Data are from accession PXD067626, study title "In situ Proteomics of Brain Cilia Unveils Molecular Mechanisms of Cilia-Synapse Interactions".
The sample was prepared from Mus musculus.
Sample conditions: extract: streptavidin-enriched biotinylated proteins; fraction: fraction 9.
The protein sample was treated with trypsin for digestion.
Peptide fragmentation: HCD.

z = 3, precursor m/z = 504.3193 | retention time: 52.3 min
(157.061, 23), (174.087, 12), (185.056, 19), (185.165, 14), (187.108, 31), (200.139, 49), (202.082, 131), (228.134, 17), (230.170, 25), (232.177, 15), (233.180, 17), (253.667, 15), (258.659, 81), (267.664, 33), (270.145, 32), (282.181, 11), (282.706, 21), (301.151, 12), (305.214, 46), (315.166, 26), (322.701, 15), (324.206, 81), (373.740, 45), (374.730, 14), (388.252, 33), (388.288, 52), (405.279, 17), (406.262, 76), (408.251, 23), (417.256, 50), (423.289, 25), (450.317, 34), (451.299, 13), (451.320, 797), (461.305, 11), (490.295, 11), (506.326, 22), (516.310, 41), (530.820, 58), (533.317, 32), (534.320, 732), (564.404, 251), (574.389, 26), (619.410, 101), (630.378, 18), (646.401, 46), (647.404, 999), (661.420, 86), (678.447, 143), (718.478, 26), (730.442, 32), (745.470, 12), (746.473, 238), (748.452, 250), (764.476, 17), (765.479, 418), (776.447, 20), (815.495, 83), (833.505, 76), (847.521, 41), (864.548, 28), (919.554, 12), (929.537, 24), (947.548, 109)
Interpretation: (+304.21)-TQLVSNLK(+304.21)
Confidence: very high
Lower-ranked matches: none found
Modifications: a TMTpro tag on the N-terminus and a TMTpro tag on K8 | Theoretical neutral mass: 1509.9376 Da | Protein match: Aspartate aminotransferase, mitochondrial (Got2, P05202) | Location: 356-363 | Precursor neutral mass: 1509.936 Da | Stretches of unproven order: none
Fragment matches: internal-SN-CO 174.087, internal-VS 187.108, internal-NL-CO 200.139, internal-SN 202.082, internal-NL 228.134, y2 2+ 282.706, internal-VSN 301.151, cleaved tag 305.214, internal-SNL 315.166, y4-NH3 2+ 374.730, b1 406.262, y1 451.320, a2 506.326, b2-H2O 516.310, b2 534.320, y2 564.404, a3 619.410, b3-NH3 630.378, b3 647.404, y3-NH3 661.420, y3 678.447, a4 718.478, b4 746.473, y4-NH3 748.452, y4 765.479, b5-H2O 815.495, b5 833.505, y5-NH3 847.521, y5 864.548, a6 919.554, b6-H2O 929.537, b6 947.548